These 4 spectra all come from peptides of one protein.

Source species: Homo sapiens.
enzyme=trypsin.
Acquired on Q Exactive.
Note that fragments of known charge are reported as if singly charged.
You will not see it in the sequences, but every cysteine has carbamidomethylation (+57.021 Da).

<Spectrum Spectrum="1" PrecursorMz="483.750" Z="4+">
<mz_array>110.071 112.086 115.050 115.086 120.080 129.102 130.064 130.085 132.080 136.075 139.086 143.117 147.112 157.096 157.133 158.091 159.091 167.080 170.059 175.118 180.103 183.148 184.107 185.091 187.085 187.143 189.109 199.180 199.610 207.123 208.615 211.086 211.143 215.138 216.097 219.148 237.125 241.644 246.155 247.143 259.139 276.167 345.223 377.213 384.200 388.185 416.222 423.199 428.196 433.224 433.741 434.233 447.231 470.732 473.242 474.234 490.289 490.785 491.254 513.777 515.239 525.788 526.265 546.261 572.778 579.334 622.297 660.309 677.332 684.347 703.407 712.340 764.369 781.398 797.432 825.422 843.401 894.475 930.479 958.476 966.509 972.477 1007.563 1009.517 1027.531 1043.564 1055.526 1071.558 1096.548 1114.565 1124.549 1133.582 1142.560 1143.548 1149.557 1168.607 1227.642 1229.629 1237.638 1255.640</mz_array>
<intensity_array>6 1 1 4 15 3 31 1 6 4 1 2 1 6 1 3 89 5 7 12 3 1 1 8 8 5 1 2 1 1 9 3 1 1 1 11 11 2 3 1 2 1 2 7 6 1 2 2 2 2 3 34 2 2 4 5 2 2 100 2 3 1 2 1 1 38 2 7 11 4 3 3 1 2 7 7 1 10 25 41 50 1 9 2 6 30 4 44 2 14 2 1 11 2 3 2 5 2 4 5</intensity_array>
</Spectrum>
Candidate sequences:
1. FVHKEM(+15.99)GIIPSWGGTTR 0.99
Ion assignments:
175.12	y1
276.17	y2
377.21	y3
189.11	y3^2
434.23	y4
491.25	y5
677.33	y6
764.37	y7
247.14	b2
384.20	b3
423.20	b7^2
958.48	b8
1071.56	b9
1168.61	b10
1255.64	b11
158.09	y1-17
259.14	y2-17
180.10	y3-18^2
416.22	y4-18
208.62	y4-18^2
473.24	y5-18
237.13	y5-18^2
660.31	y6-17
843.40	y8-18
781.40	b7-64
894.48	b8-64
470.73	b8-18^2
1007.56	b9-64
1237.64	b11-18
219.15	a2
930.48	a8
1043.56	a9
1227.64	a11
115.05	int. GG
157.10	int. PS-28
167.08	int. PS-18
183.15	int. IP-28
185.09	int. PS
211.14	int. IP
216.10	int. GGT
110.07	immonium H
112.09	immonium R-17
120.08	immonium F
159.09	immonium W

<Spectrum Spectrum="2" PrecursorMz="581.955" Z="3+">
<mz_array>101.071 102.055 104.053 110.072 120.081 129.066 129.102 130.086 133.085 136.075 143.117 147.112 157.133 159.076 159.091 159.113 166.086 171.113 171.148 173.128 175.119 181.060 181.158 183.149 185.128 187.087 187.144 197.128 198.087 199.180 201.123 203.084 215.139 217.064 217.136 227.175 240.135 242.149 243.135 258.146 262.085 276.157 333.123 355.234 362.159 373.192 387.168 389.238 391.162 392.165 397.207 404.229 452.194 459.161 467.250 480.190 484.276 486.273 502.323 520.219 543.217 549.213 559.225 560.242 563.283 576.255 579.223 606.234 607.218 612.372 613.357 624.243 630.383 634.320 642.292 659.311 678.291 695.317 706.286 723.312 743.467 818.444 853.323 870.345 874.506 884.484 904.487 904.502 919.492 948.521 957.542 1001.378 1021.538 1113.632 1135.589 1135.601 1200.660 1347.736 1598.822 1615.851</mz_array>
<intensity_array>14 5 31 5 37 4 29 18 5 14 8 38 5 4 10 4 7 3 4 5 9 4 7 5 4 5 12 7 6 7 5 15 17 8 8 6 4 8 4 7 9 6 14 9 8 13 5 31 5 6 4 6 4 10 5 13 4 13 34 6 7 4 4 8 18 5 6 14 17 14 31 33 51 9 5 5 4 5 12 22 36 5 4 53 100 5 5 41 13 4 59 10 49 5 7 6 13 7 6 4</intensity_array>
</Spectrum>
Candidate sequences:
1. M(+15.99)NAFSGVM(+15.99)MLQLLEK 0.99
Ion assignments:
147.11	y1
276.16	y2
389.24	y3
502.32	y4
630.38	y5
743.47	y6
874.51	y7
1021.54	y8
262.09	b2
333.12	b3
480.19	b4
624.24	b6
723.31	b7
870.35	b8
1001.38	b9
129.10	y1-18
130.09	y1-17
258.15	y2-18
612.37	y5-18
613.36	y5-17
957.54	y8-64
1113.63	y10-64
1200.66	y11-64
1347.74	y12-64
198.09	b2-64
549.21	b5-18
560.24	b6-64
606.23	b6-18
607.22	b6-17
659.31	b7-64
706.29	b7-17
853.32	b8-17
452.19	a4
695.32	a7
199.18	int. LL-28
215.14	int. LE-28
227.18	int. LL
242.15	int. LQ
243.14	int. LE
355.23	int. LQL
373.19	int. MLQ
391.16	int. SGVM(+15.99)
392.17	int. M(+15.99)ML
484.28	int. QLLE
486.27	int. MLQL
101.07	immonium Q
102.06	immonium E
104.05	immonium M
120.08	immonium F

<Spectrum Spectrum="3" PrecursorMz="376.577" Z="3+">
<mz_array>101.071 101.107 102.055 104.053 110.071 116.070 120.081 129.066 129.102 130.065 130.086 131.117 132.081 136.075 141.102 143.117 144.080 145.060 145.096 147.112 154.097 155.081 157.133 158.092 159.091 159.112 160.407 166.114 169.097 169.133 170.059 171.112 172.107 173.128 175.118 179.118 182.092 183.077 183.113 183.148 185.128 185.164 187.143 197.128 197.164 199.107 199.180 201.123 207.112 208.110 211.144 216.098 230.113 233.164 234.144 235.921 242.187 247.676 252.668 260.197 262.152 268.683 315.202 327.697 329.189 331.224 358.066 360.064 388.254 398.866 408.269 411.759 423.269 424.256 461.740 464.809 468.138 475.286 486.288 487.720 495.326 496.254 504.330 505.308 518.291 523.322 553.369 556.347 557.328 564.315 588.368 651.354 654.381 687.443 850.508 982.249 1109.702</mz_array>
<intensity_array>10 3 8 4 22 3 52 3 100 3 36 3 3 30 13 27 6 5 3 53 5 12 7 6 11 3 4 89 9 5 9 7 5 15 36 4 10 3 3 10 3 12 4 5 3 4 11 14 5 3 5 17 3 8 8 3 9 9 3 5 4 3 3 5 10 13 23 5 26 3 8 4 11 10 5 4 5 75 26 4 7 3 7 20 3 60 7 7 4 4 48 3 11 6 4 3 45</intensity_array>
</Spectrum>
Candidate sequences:
1. QALKVLSGALK 0.99
Ion assignments:
147.11	y1
260.20	y2
388.25	y4
475.29	y5
588.37	y6
687.44	y7
408.27	y8^2
464.81	y9^2
129.10	y1-18
130.09	y1-17
242.19	y2-18
182.09	b2-18
183.08	b2-17
423.27	b4-18
424.26	b4-17
523.32	b5-17
850.51	b9-18
101.07	a1
172.11	a2
216.10	int. SGA
101.11	immonium K

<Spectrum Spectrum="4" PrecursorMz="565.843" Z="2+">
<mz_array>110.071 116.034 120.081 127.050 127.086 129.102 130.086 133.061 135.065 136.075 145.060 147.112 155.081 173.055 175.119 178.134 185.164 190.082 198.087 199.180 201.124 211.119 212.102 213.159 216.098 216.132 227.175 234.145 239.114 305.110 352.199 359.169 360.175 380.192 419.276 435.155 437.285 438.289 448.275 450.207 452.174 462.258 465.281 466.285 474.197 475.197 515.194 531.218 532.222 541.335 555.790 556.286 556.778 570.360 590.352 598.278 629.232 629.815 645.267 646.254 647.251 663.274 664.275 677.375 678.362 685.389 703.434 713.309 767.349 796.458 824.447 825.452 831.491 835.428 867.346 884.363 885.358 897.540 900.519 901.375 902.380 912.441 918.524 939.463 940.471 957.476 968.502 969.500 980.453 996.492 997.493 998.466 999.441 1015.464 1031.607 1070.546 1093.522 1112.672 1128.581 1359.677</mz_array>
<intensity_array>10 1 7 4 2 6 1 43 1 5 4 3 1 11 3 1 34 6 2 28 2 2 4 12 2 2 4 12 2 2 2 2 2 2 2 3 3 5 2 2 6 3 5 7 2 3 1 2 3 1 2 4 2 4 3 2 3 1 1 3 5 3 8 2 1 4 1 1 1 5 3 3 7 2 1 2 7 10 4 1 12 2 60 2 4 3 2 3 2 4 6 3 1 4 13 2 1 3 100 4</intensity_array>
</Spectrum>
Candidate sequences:
1. VLSGALKLDSK 0.99
Ion assignments:
147.11	y1
234.15	y2
462.26	y4
590.35	y5
703.43	y6
831.49	y8
918.52	y9
1031.61	y10
213.16	b2
541.34	b6
897.54	b9
129.10	y1-18
130.09	y1-17
216.13	y2-18
900.52	y9-18
185.16	a2
198.09	int. SGA-18
216.10	int. SGA

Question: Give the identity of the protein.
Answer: Ethylmalonyl-CoA decarboxylase (ECHDC1, Q9NTX5).

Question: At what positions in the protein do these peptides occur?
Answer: MNAFSGVMMLQLLEK (75-89), FVHKEMGIIPSWGGTTR (182-198), QALKVLSGALK (207-217), VLSGALKLDSK (211-221).

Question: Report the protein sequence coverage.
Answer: The peptides include 47 of the 307 residues of the protein (15%).